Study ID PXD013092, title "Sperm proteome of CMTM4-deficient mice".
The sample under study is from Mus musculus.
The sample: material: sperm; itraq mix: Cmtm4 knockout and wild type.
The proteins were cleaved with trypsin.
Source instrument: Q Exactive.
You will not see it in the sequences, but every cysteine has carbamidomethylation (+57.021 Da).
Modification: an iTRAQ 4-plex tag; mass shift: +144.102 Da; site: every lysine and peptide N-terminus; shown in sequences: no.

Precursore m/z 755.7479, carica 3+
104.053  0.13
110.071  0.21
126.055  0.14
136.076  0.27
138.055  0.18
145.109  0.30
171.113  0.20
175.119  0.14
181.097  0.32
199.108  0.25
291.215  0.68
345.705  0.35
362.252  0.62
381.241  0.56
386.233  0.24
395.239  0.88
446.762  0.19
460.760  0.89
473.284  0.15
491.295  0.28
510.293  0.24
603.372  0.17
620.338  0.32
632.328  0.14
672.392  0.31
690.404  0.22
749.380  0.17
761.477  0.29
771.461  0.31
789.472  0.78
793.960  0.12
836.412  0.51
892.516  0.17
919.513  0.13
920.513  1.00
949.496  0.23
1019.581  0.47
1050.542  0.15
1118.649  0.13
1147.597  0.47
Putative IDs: {"KGESVMVVPTLSEEEAK": 0.99}
Modified residues: only the fixed ones
Molecular formula: C90[13C]9H169N22[15N]3O32S
Monoisotopic mass: 2264.2299 Da
Error: -3.6 ppm
Explained intensity: 84%
Backbone bonds with an ion: 14 of 16
Source protein: Peroxiredoxin-6 (Prdx6, O08709)
Position in protein: 183-199
Fragment annotation: imm M (104.053) | tag ion (145.109) | internal-PT-CO (171.113) | internal-PT-H2O (181.097) | internal-PT (199.108) | y1 (291.215) | b4 2+ (345.705) | y2 (362.252) | b5-H2O 2+ (386.233) | b5 2+ (395.239) | b6 2+ (460.760) | y3-H2O (473.284) | y3 (491.295) | b7 2+ (510.293) | b3 (603.372) | y4 (620.338) | b4-H2O (672.392) | b4 (690.404) | y5 (749.380) | a5 (761.477) | b5-H2O (771.461) | b5 (789.472) | y6 (836.412) | a6 (892.516) | b6 (920.513) | y7 (949.496) | b7 (1019.581) | y8 (1050.542) | b8 (1118.649) | y9 (1147.597)